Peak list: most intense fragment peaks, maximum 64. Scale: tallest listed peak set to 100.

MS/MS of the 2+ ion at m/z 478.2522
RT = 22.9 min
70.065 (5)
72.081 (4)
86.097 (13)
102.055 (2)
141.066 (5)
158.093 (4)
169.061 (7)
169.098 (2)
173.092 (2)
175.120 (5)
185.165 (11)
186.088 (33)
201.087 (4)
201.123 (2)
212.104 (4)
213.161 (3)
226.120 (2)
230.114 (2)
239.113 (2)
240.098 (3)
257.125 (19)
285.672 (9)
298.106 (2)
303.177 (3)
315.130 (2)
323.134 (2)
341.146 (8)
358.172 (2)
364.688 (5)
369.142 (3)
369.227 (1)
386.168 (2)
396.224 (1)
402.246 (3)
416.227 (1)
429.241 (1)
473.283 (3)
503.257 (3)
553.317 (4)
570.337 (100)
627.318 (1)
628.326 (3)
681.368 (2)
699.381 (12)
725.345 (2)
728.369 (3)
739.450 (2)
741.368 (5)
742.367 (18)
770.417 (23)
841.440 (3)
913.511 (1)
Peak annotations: 175.12 y1 +R; 303.18 y2 +Q; 402.25 y3 +V; 473.28 y4 +A; 570.34 y5 +P; 285.67 y5++; 699.38 y6 +E; 770.42 y7 +A; 186.09 b2 +AN; 257.13 b3 +A; 386.17 b4 +E; 681.37 y6-H2O; 169.06 b2-NH3; 239.11 b3-H2O; 240.10 b3-NH3; 369.14 b4-NH3; 158.09 a2; 358.17 a4; 169.10 internal PA; 173.09 internal AE-CO; 201.09 internal AE; 315.13 internal NAE; 396.22 internal PAVQ; 70.07 imm P; 72.08 imm V; 102.06 imm E
Call: ANAEPAVQR
Confidence: near certain, 99%
Runners-up: none close
Molecular formula: C39H66N14O14
Monoisotopic mass: 954.4883 Da
Precursor mass error: +1.6 ppm
Bonds covered: 7 of 8
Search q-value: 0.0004
Protein's organism: Homo sapiens
Neutral mass: 954.490 Da
Order taken from the database: A1-N2

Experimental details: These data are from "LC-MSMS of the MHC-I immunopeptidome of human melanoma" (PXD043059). Derived from Homo sapiens. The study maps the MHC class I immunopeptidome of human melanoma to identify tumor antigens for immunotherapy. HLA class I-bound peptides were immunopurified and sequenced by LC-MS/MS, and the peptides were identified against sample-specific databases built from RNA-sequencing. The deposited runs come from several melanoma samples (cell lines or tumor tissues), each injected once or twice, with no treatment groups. Sample details: extract: MHC class I immunoprecipitated peptides. Was there a digestion step? No, the peptides were measured without protease treatment. Mass spectrometer: orbitrap.